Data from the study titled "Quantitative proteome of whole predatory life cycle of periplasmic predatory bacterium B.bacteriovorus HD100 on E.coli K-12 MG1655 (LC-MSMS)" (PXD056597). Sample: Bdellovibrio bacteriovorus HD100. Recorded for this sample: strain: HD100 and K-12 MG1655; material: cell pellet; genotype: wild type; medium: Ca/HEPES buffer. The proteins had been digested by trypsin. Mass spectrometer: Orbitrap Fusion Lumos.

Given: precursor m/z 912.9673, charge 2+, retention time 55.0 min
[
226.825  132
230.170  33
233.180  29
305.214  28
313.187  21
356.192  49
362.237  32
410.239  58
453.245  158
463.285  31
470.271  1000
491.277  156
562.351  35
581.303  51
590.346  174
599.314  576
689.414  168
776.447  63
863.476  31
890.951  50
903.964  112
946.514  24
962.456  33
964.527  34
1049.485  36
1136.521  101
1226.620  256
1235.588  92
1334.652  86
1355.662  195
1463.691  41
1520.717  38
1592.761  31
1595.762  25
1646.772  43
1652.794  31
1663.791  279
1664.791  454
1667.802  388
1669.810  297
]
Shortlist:
1) [TMTpro]-GEVVSSTFDEPPTR (99%)
PTMs: a TMTpro tag on the N-terminus; Chemical formula: C73[13C]7H126N18[15N]2O28; Monoisotopic mass: 1823.9226 Da; Mass error: -1.4 ppm; Bonds covered: 9 of 13; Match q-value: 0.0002; From protein: Transcription termination factor Rho (rho, Q6MRL2); Species: Bdellovibrio bacteriovorus
What each peak is: 305.214 (tag ion) | 356.192 (y3-NH3) | 362.237 (b1) | 453.245 (y4-NH3) | 463.285 (a2) | 470.271 (y4) | 491.277 (b2) | 562.351 (a3) | 581.303 (y5-H2O) | 590.346 (b3) | 599.314 (y5) | 689.414 (b4) | 776.447 (b5) | 863.476 (b6) | 903.964 (precursor-H2O 2+) | 946.514 (b7-H2O) | 962.456 (y8) | 964.527 (b7) | 1049.485 (y9) | 1136.521 (y10) | 1226.620 (b9) | 1235.588 (y11) | 1334.652 (y12) | 1355.662 (b10) | 1463.691 (y13)